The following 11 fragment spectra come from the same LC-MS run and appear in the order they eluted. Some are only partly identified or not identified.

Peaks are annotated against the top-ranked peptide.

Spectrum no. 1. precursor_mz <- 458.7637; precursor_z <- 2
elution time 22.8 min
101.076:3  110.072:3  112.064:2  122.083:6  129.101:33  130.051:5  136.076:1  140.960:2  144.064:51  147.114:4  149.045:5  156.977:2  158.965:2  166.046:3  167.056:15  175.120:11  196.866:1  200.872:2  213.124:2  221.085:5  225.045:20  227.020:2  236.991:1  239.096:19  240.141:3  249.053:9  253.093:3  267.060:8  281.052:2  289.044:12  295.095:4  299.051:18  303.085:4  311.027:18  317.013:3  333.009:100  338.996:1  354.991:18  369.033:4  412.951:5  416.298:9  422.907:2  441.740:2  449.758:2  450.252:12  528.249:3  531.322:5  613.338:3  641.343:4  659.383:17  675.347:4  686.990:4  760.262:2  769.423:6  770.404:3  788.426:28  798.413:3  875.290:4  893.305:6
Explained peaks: 175.120: y1 +R, 416.298: y3 +IK, 531.322: y4 +D, 659.383: y5 +Q, 788.426: y6 +E, 449.758: parent-H2O^2, 450.252: parent-NH3^2
Interpretation: KEQDIKR
Confidence: 0.85
Alternatives: none
Precursor mass error: -1.0 ppm

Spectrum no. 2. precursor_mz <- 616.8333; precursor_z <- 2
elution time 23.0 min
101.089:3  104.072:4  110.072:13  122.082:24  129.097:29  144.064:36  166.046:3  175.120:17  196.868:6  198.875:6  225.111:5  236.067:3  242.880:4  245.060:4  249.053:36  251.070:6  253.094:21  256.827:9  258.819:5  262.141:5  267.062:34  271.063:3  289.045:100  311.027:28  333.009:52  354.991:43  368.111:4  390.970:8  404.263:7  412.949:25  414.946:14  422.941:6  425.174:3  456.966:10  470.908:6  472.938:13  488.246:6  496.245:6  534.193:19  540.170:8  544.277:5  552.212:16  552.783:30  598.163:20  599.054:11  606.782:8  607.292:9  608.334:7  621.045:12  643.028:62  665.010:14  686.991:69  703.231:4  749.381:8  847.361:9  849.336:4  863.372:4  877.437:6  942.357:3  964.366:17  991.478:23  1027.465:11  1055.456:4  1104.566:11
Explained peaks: 404.263: y3 +TRK, 749.381: y6 +SEE, 877.437: y7 +Q, 991.478: y8 +N, 496.245: y8^2, 1104.566: y9 +L, 552.783: y9^2, 544.277: y9-NH3^2
Interpretation: KLNQSEETRK
Confidence: 0.75
Alternatives: none

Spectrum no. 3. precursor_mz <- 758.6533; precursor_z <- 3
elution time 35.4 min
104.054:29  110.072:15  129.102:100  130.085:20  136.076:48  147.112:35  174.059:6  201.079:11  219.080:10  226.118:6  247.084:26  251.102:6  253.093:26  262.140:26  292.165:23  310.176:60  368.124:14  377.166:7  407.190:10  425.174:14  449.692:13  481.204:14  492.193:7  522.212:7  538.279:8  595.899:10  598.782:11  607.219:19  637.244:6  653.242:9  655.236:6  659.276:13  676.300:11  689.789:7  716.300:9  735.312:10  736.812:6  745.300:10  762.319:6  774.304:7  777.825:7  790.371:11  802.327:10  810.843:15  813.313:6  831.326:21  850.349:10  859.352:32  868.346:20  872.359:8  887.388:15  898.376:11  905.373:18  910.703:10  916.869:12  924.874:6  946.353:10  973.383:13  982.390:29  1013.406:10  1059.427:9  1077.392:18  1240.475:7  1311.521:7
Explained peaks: no ion series assigned
Interpretation: no confident match

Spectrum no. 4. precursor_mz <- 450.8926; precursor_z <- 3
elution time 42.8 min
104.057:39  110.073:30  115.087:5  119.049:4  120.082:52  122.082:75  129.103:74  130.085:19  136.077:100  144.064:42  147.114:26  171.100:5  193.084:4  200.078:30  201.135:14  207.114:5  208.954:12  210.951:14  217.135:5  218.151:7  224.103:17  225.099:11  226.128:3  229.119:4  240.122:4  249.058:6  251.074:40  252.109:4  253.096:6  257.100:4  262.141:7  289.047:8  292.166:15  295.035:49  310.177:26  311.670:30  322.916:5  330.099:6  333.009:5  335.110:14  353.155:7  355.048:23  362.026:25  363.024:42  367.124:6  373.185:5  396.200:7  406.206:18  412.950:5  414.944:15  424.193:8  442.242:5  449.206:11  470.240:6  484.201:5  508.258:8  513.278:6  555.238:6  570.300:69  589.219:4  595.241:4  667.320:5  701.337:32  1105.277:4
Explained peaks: 147.114: y1 +K, 218.151: y2 +A, 442.242: y4 +SH, 513.278: y5 +A, 570.300: y6 +G, 701.337: y7 +M, 292.166: b2 +YK, 406.206: b3 +N, 129.103: y1-H2O, 130.085: y1-NH3, 353.155: GASH internal, 110.073: imm H, 120.082: imm F, 136.077: imm Y
Interpretation: YKNPFMGASHAK
Confidence: 0.99
Alternatives: none
Precursor mass error: +0.7 ppm

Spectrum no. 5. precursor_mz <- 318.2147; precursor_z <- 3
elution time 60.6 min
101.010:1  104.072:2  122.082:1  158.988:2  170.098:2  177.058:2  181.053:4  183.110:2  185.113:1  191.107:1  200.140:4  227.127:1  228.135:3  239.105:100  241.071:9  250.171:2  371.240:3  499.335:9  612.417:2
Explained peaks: 499.335: y4, 250.171: y4^2, 612.417: y5 +I, 228.135: b2 +LN, 200.140: a2
Interpretation: LNLIPVRK
Confidence: 0.70
Alternatives: none

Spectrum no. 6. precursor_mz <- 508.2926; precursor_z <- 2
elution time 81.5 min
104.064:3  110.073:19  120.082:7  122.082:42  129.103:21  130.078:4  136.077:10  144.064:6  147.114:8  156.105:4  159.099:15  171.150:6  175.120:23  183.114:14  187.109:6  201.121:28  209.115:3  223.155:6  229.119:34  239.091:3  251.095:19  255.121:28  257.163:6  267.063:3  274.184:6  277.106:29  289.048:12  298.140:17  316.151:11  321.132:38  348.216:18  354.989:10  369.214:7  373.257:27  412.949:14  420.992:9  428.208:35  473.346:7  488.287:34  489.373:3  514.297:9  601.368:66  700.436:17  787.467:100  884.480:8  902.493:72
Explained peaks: 147.114: y1 +K, 488.287: y5, 700.436: y7 +IV, 787.467: y8 +S, 229.119: b2 +DI, 316.151: b3 +S, 129.103: y1-H2O, 298.140: b3-H2O, 201.121: a2
Interpretation: DISIVVAGNK
Confidence: 0.55
Alternatives: none

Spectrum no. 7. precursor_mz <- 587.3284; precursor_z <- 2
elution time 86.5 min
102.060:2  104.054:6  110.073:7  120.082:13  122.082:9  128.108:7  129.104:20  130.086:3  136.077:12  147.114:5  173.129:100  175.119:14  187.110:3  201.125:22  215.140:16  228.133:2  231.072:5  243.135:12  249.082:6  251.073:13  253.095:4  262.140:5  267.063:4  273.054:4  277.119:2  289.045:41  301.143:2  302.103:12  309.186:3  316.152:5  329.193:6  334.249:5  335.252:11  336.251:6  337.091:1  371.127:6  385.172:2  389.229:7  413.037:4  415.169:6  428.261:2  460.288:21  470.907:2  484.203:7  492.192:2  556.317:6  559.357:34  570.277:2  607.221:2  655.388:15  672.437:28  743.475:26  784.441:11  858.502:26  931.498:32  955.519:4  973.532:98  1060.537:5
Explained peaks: 175.119: y1 +R, 460.288: y4 +ATI, 559.357: y5 +V, 672.437: y6 +L, 743.475: y7 +A, 858.502: y8 +D, 973.532: y9 +D, 201.125: b2 +SI, 316.152: b3 +D, 955.519: y9-H2O, 484.203: b5-H2O, 173.129: a2, 215.140: TI internal
Interpretation: SIDDALVATIR
Confidence: 0.99
Alternatives: none
Precursor mass error: +1.8 ppm | Source protein: 60S ribosomal protein L6 (GSPATT00004327001, A0BCG6)

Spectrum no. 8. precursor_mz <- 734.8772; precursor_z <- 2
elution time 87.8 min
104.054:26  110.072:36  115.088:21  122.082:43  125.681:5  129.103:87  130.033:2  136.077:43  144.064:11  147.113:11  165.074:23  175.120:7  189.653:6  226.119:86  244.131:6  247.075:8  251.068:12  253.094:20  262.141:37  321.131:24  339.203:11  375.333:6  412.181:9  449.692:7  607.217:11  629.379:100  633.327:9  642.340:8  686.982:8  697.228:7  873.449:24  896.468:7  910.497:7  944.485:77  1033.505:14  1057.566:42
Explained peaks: 175.120: y1 +R, 629.379: y5, 873.449: y7 +ED, 944.485: y8 +A, 1057.566: y9 +I, 412.181: b4, 633.327: y11-NH3^2, 339.203: PQI internal, 104.054: imm M
Interpretation: ADPQIAEDPLLMR
Confidence: 0.90
Alternatives: none
Precursor mass error: +0.5 ppm

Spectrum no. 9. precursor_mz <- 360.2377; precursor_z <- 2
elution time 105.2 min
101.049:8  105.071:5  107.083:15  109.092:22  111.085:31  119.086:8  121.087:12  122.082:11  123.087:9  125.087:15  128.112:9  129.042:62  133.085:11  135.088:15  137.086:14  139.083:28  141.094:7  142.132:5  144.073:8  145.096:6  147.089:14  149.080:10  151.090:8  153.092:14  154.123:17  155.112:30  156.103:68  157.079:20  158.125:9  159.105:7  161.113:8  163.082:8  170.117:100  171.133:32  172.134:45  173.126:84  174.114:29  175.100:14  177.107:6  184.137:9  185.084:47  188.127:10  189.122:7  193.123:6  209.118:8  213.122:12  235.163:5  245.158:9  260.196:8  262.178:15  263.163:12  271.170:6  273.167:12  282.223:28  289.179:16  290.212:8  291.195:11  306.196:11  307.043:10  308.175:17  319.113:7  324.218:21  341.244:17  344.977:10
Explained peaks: no ion series assigned
Interpretation: no reliable match

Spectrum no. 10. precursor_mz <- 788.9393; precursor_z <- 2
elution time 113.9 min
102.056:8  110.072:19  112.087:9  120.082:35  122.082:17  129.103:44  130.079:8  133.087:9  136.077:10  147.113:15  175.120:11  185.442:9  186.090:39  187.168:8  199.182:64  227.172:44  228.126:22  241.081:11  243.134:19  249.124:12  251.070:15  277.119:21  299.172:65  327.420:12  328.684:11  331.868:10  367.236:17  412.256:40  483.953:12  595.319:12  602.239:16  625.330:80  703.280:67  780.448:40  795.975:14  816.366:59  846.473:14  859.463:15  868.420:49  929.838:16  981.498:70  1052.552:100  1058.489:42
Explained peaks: 147.113: y1 +K, 625.330: y5, 868.420: y7 +NE, 981.498: y8 +I, 1052.552: y9 +A, 227.172: b2 +IL, 412.256: b4 +AN, 129.103: y1-H2O, 199.182: a2, 299.172: LAN internal, 102.056: imm E, 120.082: imm F
Interpretation: ILANLAINEPFSFK
Confidence: 0.98
Alternatives: none
Precursor mass error: -1.3 ppm

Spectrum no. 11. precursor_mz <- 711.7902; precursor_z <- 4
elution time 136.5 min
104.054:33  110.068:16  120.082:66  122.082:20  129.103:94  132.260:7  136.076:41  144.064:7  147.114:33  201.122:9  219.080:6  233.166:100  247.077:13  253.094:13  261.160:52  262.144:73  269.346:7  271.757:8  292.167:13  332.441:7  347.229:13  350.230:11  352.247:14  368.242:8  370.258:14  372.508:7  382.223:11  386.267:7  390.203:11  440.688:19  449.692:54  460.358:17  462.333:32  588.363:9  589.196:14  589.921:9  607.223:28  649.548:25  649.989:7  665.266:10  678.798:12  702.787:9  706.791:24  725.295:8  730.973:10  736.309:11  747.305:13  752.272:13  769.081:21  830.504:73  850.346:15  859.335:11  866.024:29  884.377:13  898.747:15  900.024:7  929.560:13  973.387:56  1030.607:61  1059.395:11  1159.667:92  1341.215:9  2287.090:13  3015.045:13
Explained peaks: no ion series assigned
Interpretation: no reliable match

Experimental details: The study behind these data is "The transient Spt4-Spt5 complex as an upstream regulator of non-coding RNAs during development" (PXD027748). organism=Paramecium tetraurelia. The study examines the role of the Spt4-Spt5 elongation complex in germline non-coding transcription during meiosis in Paramecium tetraurelia. Cells expressing 3xFLAG-tagged Spt4mB or Spt5m, and control cells, were harvested at the start of the sexual cycle, and anti-FLAG pull-downs were analysed by mass spectrometry to identify interacting proteins. Conditions of this sample: material: whole-cell extract; time: beginning of sexual cycle (meiosis); medium: WGP medium, then starved; extract: anti-FLAG immunoprecipitate. Digested with trypsin. Mass spectrometer used: Q Exactive.